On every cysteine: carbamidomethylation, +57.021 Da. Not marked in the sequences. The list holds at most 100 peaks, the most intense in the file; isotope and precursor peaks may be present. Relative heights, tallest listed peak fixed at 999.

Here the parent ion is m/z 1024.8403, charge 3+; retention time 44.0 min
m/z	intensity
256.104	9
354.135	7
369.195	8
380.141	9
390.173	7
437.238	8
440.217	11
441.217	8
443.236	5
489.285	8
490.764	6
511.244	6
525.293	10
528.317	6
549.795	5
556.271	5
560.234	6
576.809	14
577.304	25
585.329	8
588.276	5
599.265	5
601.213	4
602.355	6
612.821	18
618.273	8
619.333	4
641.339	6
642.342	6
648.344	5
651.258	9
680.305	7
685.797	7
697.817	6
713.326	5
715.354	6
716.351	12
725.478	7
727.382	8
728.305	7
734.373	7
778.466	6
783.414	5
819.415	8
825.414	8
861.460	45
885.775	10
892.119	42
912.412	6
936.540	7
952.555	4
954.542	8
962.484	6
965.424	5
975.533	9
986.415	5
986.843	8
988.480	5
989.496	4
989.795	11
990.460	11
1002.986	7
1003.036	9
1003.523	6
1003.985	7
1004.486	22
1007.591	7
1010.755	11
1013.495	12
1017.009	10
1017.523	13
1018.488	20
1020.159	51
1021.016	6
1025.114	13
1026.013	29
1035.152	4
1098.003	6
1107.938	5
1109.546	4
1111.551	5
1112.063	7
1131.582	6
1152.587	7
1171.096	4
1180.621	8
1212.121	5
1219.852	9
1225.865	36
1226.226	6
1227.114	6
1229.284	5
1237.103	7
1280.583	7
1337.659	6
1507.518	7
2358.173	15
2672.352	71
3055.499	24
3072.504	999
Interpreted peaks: y7 (861.460), y10 +GPH (1152.587), y10++ (576.809), y15++ (783.414), y18++ +YYL (1003.036), y21 +HDT (2358.173), y24 +TNV (2672.352), b6 (715.354), b11++ (697.817), y21-NH3++ (1171.096), b20-NH3++ (1098.003), precursor (3072.504)
Peptide call: DWVTNVHDTYYLIGTAAGPHPYPVMVR, 60% / none of these, 40%
Neutral mass: 3071.499 Da

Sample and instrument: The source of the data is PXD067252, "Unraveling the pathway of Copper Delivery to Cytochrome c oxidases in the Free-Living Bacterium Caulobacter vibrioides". The sample was obtained from Caulobacter vibrioides NA1000. Sample conditions: strain: NA1000; material: whole cells. The enzyme used for digestion was trypsin. Acquisition instrument: timsTOF Pro.